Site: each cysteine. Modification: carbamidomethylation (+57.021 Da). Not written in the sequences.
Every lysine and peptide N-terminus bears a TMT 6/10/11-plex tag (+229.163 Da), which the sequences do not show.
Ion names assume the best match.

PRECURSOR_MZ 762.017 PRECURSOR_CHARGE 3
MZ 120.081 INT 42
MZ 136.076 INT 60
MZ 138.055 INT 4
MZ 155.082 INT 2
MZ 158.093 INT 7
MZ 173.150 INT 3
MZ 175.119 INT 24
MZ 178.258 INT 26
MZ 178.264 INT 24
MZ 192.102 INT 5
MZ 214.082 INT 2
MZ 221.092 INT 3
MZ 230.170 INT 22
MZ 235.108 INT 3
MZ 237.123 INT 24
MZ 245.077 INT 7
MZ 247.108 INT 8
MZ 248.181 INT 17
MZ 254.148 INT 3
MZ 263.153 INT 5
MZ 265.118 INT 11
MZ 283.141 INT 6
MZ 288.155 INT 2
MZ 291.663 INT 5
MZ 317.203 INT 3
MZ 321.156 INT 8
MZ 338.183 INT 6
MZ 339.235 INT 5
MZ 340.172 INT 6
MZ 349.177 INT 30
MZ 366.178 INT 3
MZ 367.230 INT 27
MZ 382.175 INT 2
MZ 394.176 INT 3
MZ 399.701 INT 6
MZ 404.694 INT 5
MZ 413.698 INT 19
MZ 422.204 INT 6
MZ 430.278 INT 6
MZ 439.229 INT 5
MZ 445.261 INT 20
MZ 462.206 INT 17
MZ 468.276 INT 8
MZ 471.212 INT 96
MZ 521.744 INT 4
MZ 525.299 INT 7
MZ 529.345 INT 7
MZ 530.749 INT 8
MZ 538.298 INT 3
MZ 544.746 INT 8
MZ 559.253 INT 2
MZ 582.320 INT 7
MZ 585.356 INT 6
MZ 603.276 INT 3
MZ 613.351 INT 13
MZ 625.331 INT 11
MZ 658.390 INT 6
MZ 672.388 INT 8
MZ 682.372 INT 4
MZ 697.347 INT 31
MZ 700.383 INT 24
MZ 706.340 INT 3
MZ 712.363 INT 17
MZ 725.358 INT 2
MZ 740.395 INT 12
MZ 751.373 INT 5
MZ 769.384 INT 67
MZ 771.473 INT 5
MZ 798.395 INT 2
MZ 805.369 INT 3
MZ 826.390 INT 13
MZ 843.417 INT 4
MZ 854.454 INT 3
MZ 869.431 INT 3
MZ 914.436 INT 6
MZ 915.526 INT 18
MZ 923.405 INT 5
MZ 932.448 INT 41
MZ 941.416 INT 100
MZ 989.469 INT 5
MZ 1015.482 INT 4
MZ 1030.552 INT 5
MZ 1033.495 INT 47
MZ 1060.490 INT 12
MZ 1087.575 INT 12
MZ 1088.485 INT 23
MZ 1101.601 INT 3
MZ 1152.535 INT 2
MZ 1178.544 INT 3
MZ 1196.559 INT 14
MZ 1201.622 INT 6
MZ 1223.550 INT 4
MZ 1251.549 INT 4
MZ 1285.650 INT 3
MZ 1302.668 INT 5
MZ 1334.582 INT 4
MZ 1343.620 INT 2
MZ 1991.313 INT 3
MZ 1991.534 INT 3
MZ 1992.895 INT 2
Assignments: b(7) (941.416), b(7)++ (471.212), y(7) (769.384), imm(Y) (136.076), y(9) (1033.495), imm(F) (120.081), y(8) (932.448), b(5) (697.347), b(5)++ (349.177), b(1) (367.230), y(1) (175.119), int. YT-CO (237.123), b(8) (1088.485), cleaved tag (230.170), b(6)++ (413.698), b(7)-H2O++ (462.206), y(6) (712.363), y(10) (1196.559), b(6) (826.390), a(8) (1060.490), int. YT (265.118), y(5) (625.331), int. YT-H2O (247.108), b(2) (468.276), y(2)-NH3 (321.156), b(8)++ (544.746), b(4) (582.320), y(1)-NH3 (158.093), b(3) (525.299), int. DE (245.077), y(3)-NH3 (422.204), y(8)-H2O (914.436), b(5)-H2O++ (340.172), y(2) (338.183), b(15)++ (923.405), y(7)-H2O (751.373), a(1) (339.235), b(6)-H2O++ (404.694), b(4)++ (291.663), b(3)++ (263.153), y(3) (439.229), b(9) (1251.549), b(10)-H2O (1334.582), a(9) (1223.550), y(9)-H2O (1015.482), int. YG (221.092), b(3)-H2O++ (254.148), y(4) (538.298), y(10)-H2O (1178.544), y(11) (1343.620), a(6) (798.395), int. SVT (288.155)
Shortlist:
#1 HTGGDEDFYTYGSSVTYR [99%]
Calculated mass: 2283.0283 Da
Matched intensity: 74%
Bond coverage: 17 of 17
Measured neutral mass: 2283.029 Da
Order taken from the database: none

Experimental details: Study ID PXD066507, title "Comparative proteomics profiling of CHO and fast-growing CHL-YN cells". Sample from Cricetulus griseus. Recorded for this sample: tmt channels: CHO-K1-IgG cells, CHL-YN-IgG cells, lung tissue (triplicates); fraction: 23. Enzymatic digestion was performed using trypsin. Tandem mass spectra were obtained on Orbitrap Fusion Lumos by means of HCD fragmentation.